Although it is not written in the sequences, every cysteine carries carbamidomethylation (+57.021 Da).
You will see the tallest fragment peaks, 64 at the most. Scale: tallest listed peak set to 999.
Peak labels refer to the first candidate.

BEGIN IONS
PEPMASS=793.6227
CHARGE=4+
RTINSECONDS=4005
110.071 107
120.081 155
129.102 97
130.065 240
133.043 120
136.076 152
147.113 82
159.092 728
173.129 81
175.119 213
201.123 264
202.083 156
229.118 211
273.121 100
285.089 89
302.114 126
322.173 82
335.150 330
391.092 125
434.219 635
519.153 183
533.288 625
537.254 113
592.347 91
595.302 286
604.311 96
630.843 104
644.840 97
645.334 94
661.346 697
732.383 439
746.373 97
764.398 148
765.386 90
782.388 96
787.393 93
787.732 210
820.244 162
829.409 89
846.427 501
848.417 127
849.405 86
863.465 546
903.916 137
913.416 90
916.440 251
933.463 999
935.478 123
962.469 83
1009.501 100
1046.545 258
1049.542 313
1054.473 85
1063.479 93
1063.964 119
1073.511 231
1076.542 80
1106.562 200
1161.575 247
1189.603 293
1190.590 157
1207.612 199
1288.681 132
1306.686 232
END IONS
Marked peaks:
175.119,y1 +R
335.150,y2 +C
434.219,y3 +V
533.288,y4 +V
661.346,y5 +Q
732.383,y6 +A
846.427,y7 +N
933.463,y8 +S
1046.545,y9 +I
1161.575,y10 +D
229.118,b2 +VE
592.347,b5 +LLH
764.398,b7 +N[+0.9840]G
863.465,b8 +V
1049.542,b9 +W
1106.562,b10 +G
1207.612,b11 +T
604.311,b11²⁺
1306.686,b12 +V
1063.479,b18²⁺
829.409,y7-NH3
916.440,y8-NH3
1189.603,b11-H2O
1190.590,b11-NH3
595.302,b11-H2O²⁺
1288.681,b12-H2O
644.840,b12-H2O²⁺
645.334,b12-NH3²⁺
903.916,b16-H2O²⁺
1054.473,b18-H2O²⁺
201.123,a2
202.083,int(SN)
273.121,int(SNA)
302.114,int(WD)
391.092,int(CDD)
519.153,int(CDDQ)
110.071,H immonium
133.043,C(cam) immonium
159.092,W immonium
Peptide candidates: {"VELLHN[+0.9840]GVWGTVCDDQWDISNAQVVCR": 0.95}
Mods: deamidation on N6; Formula: C136H207N39O45S2; Precursor error: +2.1 ppm; Explained intensity: 78%; Observed mass: 3170.462 Da; Order not shown by the fragments: V1-E2, L3-H5, N6-G7, C13-W17

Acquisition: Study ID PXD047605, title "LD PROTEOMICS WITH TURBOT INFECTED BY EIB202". The sample originates from Scophthalmus maximus. Digest: trypsin. Instrument: Q Exactive HF, HCD.